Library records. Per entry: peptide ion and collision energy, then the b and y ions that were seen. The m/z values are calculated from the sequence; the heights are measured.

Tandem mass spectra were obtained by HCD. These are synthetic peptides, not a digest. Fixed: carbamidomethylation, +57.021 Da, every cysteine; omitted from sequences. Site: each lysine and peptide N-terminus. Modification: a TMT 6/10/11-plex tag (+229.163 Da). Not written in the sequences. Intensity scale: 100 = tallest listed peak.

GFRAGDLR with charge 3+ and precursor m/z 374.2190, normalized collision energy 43
175.119(52) [y1]
287.192(26) [b1]
288.203(100) [y2]
295.684(8) [b3 2+]
359.714(3) [b5 2+]
403.230(2) [y3]
417.227(19) [b6 2+]
417.733(7) [y7 2+]
434.260(12) [b2]
460.251(5) [y4]
531.289(7) [y5]

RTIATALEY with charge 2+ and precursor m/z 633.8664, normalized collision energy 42
182.081(36) [y1]
311.124(3) [y2]
336.224(9) [b4 2+]
386.748(49) [b5 2+]
422.266(100) [b6 2+]
478.808(41) [b7 2+]
487.319(2) [b2]
543.329(30) [b8 2+]
600.403(3) [b3]
671.440(6) [b4]
772.488(21) [b5]
843.525(51) [b6]
956.609(12) [b7]
1085.652(5) [b8]

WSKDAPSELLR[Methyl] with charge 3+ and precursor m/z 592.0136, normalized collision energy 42
189.135(100) [y1]
302.219(6) [y2]
364.719(2) [y6 2+]
415.303(20) [y3]
416.250(17) [b1]
430.773(4) [b3 2+]
488.287(97) [b4 2+]
503.282(7) [b2]
523.805(26) [b5 2+]
544.345(4) [y4]
572.332(5) [b6 2+]
615.848(21) [b7 2+]
631.377(10) [y5]
636.380(5) [y9 2+]
679.896(22) [y10 2+]
680.369(68) [b8 2+]
728.430(22) [y6]
736.911(15) [b9 2+]
793.453(2) [b10 2+]
799.467(53) [y7]
914.494(8) [y8]
975.566(4) [b4]
1046.604(2) [b5]
1359.731(1) [b8]

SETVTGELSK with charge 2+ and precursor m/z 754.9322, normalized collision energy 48
317.202(54) [b1]
376.276(31) [y1]
446.245(100) [b2]
463.308(32) [y2]
547.292(81) [b3]
576.392(15) [y3]
646.361(24) [b4]
705.434(3) [y4]
747.409(10) [b5]
762.456(8) [y5]
804.430(12) [b6]
863.504(6) [y6]
933.473(11) [b7]
962.572(1) [y7]
1046.557(1) [b8]

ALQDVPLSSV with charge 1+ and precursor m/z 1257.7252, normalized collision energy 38
301.207(21) [b1]
414.291(14) [b2]
502.287(3) [y5]
542.350(11) [b3]
657.377(100) [b4]
756.445(9) [b5]
853.498(2) [b6]

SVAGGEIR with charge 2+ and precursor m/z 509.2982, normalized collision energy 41
175.119(69) [y1]
288.203(100) [y2]
317.202(31) [b1]
416.271(16) [b2]
487.308(18) [b3]
544.329(15) [b4]
601.351(42) [b5]
602.326(17) [y6]
701.394(5) [y7]
730.393(82) [b6]
843.477(10) [b7]

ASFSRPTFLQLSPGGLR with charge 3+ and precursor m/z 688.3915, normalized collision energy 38
175.119(100) [y1]
250.153(8) [y5 2+]
288.203(11) [y2]
301.207(19) [b1]
388.239(14) [b2]
389.724(43) [b5 2+]
499.299(40) [y5]
535.308(17) [b3]
562.309(19) [b8 2+]
586.331(48) [y6]
618.851(20) [b9 2+]
622.340(14) [b4]
682.880(72) [b10 2+]
699.415(40) [y7]
739.422(38) [b11 2+]
782.938(60) [b12 2+]
827.473(41) [y8]
831.464(10) [b13 2+]
859.975(18) [b14 2+]
881.984(31) [y16 2+]
888.486(51) [b15 2+]
940.557(27) [y9]
945.028(25) [b16 2+]
1087.626(8) [y10]
1285.726(30) [y12]

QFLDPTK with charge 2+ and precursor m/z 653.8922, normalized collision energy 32
358.229(20) [b1]
376.276(10) [y1]
505.297(12) [b2]
574.376(100) [y3]
618.381(11) [b3]
689.403(10) [y4]
733.408(80) [b4]
802.487(6) [y5]
931.509(1) [b6]
949.556(11) [y6]

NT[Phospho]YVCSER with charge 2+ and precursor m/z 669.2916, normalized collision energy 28
175.119(28) [y1]
304.162(5) [y2]
344.213(13) [b1]
391.194(7) [y3]
525.227(41) [b2]
551.224(21) [y4]
650.293(12) [y5]
688.290(3) [b3]
787.359(18) [b4]
813.356(100) [y6]
947.390(3) [b5]
1163.464(6) [b7]

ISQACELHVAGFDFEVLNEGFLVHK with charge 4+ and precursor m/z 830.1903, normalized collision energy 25
376.276(4) [y1]
513.335(4) [y2]
584.803(9) [b8 2+]
612.403(2) [y3]
634.337(7) [b9 2+]
669.856(4) [b10 2+]
830.967(100) [y12 2+]
967.469(4) [b15 2+]
990.525(4) [y15 2+]
1017.004(2) [b16 2+]
1026.044(7) [y16 2+]
1031.539(2) [b7]
1075.578(2) [y17 2+]

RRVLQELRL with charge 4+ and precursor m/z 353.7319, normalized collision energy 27
132.102(11) [y1]
181.462(22) [b2 3+]
193.639(5) [b1 2+]
214.485(8) [b3 3+]
252.180(12) [b4 3+]
271.690(8) [b2 2+]
288.203(87) [y2]
294.866(36) [b5 3+]
337.880(69) [b6 3+]
375.575(16) [b7 3+]
377.766(69) [b4 2+]
386.271(2) [b1]
401.287(100) [y3]
427.609(8) [b8 3+]
441.795(14) [b5 2+]
506.317(27) [b6 2+]
513.825(4) [y8 2+]
530.330(54) [y4]
562.859(9) [b7 2+]
658.388(19) [y5]
771.472(6) [y6]

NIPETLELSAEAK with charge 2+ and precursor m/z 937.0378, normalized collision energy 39
344.213(100) [b1]
376.276(49) [y1]
447.313(26) [y2]
457.297(59) [b2]
576.355(14) [y3]
647.393(10) [y4]
683.393(8) [b4]
734.425(17) [y5]
784.440(7) [b5]
847.509(12) [y6]
976.551(12) [y7]
1026.567(7) [b7]
1089.635(5) [y8]
1190.683(3) [y9]
1319.726(3) [y10]
1416.778(18) [y11]

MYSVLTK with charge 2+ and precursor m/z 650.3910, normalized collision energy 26
361.211(91) [b1]
376.276(66) [y1]
477.323(52) [y2]
524.274(47) [b2]
590.407(70) [y3]
611.306(44) [b3]
689.476(31) [y4]
710.374(58) [b4]
776.508(65) [y5]
823.459(44) [b5]
924.506(30) [b6]
939.571(100) [y6]